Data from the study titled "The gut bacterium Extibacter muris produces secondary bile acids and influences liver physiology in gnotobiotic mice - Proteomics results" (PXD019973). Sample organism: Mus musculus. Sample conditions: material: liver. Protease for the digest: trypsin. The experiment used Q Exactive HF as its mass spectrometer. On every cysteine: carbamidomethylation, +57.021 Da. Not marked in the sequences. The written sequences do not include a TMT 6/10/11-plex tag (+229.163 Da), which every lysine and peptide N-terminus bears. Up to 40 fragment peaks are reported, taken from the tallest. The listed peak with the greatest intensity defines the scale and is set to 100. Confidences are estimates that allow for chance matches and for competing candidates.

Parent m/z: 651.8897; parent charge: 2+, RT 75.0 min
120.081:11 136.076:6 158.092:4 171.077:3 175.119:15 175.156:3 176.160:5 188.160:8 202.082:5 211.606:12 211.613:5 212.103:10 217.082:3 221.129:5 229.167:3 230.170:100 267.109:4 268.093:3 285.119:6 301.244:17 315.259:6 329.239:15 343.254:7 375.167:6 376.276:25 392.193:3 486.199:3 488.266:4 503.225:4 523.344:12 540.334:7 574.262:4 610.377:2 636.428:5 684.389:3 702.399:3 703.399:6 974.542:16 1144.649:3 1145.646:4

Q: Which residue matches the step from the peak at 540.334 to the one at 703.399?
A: The gap amounts to 163.065; the matching residue is tyrosine (Y) at residue mass 163.063.

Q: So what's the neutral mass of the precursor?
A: In daltons, 1301.765, from (m/z − 1.00728) × 2.

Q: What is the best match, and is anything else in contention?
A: VPNYQALLR
Chance of being right: 0.99
Runners-up: nothing close

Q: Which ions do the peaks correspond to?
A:
  136.076 Y immonium
  158.092 y1-NH3
  175.119 y1
  230.170 intact tag
  301.244 a1
  329.239 b1
  375.167 internal-PNY
  503.225 internal-PNYQ
  540.334 b3
  574.262 internal-PNYQA
  703.399 b4
  974.542 y8

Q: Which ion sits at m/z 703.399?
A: Identity of m/z 703.399: b4 - the first 4 residues (VPNY), charge 1+.